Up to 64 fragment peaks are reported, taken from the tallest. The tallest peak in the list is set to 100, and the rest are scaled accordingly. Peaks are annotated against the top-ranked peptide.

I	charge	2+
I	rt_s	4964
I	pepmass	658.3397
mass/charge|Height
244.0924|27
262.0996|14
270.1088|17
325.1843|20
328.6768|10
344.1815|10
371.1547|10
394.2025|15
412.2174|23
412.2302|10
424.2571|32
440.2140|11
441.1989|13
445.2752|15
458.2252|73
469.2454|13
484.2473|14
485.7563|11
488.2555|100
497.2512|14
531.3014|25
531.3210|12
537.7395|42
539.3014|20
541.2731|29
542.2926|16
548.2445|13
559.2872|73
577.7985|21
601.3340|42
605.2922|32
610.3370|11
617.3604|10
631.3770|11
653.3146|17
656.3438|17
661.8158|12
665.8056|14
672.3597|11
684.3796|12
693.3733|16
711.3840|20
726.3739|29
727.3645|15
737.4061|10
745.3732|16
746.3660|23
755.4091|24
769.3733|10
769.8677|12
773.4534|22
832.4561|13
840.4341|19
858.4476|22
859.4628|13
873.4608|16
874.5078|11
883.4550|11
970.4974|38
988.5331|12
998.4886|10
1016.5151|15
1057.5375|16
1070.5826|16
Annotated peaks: 262.0996 -> y2+ +QD, 458.2252 -> y4+ +PV, 605.2922 -> y5+ +F, 1016.5151 -> y10+, 539.3014 -> b5+, 610.3370 -> b6+ +A, 711.3840 -> b7+ +T, 858.4476 -> b8+ +F, 244.0924 -> y2-H2O+, 440.2140 -> y4-H2O+, 441.1989 -> y4-NH3+, 998.4886 -> y10-H2O+, 693.3733 -> b7-H2O+, 840.4341 -> b8-H2O+, 412.2174 -> internal PAAAT, 559.2872 -> internal PAAATF
Likeliest peptide: WLPAAATFPVQD
Certainty: firm
Chemical formula: C63H90N14O17
Precursor error: +3.0 ppm
Backbone bonds with an ion: 6 of 11
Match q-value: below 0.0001
Protein: Succinate-semialdehyde dehydrogenase, mitochondrial (ALDH5A1, P51649)
Protein positions: 69-80
Species: Homo sapiens
Stretches of unproven order: W1-L2, P3-A5, P9-V10, Q11-D12

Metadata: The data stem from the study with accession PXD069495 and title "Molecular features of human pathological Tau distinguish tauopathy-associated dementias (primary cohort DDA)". Organism(s): Homo sapiens. The sample: material: cerebral cortex; clinical group: chronic traumatic encephalopathy; extract: sarkosyl-insoluble fraction. The protease used was trypsin. Instrument for these spectra: timsTOF Pro.